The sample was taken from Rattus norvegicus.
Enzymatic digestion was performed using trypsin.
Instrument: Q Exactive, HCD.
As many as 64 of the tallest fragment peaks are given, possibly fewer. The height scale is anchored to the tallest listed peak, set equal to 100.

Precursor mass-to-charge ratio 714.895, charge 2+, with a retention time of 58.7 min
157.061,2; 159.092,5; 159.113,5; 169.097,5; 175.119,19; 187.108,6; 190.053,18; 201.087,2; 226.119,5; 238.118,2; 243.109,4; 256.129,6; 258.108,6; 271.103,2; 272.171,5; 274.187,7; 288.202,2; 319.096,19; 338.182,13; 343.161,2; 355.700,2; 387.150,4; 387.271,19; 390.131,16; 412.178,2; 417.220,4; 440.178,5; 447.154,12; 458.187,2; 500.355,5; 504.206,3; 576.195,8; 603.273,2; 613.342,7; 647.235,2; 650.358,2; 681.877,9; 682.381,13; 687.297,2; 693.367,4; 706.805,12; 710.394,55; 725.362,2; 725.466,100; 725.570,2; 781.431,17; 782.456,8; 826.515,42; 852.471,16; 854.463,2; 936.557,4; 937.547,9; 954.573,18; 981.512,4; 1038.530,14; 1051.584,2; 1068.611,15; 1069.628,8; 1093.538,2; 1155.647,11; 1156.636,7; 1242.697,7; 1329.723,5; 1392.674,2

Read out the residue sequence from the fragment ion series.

Precursor at m/z 714.895 and 2+, hence neutral mass 1427.775 Da.

y-ion series, C-terminus onward, starting at 19.018 (water plus a proton):
y1 175.119: +156.101 = R
y2 274.187: +99.068 = V
y3 387.271: +113.084 = L/I
y4 500.355: +113.084 = L/I
y6 725.466: +225.111 = tentatively P + Q, order unknown
y7 826.515: +101.049 = T
y8 954.573: +128.058 = Q
y9 1068.611: +114.038 = N
y10 1155.647: +87.036 = S
y12 1329.723: +174.076 = possibly S + S
From the final y ion to the full peptide (MH+): 99.06 = V

b ladder (N-terminus first), start = proton (1.007):
b2 187.108: +186.101 = tentatively S + V, order unknown
b? 603.273: +416.165 = a stretch of undetermined residues

From b 187.108, y 1329.723 and the neutral mass: 87.04 = S
From b 187.108, y 1155.647 and the neutral mass: 87.04 = S

Result: VSSSNQT<225.111>LLVR, incomplete where a mass is shown. L is written for L/I.

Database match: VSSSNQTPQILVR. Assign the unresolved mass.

PQ weighs 225.111, for the gap of 225.111.
Peptide mass: 1427.773 Da (calculated).

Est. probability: 0.99
Fragment annotation: y1 +R (175.119), y2 +V (274.187), y3 +L (387.271), y4 +I (500.355), y6 +PQ (725.466), y7 +T (826.515), y8 +Q (954.573), y9 +N (1068.611), y10 +S (1155.647), y12 +SS (1329.723), b2 +VS (187.108), b6 (603.273), y8-H2O (936.557), y8-NH3 (937.547), y9-NH3 (1051.584), b2-H2O (169.097), b3-H2O (256.129), b4-H2O (343.161), b5-NH3 (458.187), b7-NH3 (687.297), a2 (159.113), int. PQ (226.119), int. NQ (243.109)